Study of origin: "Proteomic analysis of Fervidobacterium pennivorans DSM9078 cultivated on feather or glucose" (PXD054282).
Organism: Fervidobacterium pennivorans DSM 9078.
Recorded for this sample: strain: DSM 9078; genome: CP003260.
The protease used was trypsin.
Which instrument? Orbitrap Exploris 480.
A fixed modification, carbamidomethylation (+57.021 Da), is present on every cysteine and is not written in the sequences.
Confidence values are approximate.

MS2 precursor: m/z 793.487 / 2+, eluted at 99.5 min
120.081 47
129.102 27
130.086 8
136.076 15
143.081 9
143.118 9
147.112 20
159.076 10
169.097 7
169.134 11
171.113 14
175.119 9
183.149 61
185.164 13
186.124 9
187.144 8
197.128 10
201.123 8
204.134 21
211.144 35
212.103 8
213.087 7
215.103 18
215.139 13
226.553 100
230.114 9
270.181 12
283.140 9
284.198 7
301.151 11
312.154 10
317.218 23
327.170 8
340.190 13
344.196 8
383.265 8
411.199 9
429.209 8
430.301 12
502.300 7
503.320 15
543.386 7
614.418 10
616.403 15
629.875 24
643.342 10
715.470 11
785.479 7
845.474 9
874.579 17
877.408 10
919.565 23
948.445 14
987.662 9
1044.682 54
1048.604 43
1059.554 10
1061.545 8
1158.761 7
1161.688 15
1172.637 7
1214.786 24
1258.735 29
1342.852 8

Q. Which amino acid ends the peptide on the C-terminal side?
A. K, that is, lysine.

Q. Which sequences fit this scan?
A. AATGAGIGLFIALIGLK (near certain)

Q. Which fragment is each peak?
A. y(10) (1044.682); F immonium (120.081); y(1)-H2O (129.102); y(12) (1214.786); y(3) (317.218); y(1) (147.112); y(8) (874.579); y(4) (430.301); b(4) (301.151); y(6) (614.418); b(2) (143.081); b(4)-H2O (283.140); y(9) (987.662); internal ATG (230.114); b(6)-H2O (411.199); y(1)-NH3 (130.086); internal ATG-H2O (212.103); y(14) (1342.852); b(6) (429.209); y(5) (543.386); internal IGL (284.198)

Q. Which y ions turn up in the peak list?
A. y1, y3, y4, y5, y6, y8, y9, y10, y12 and y14.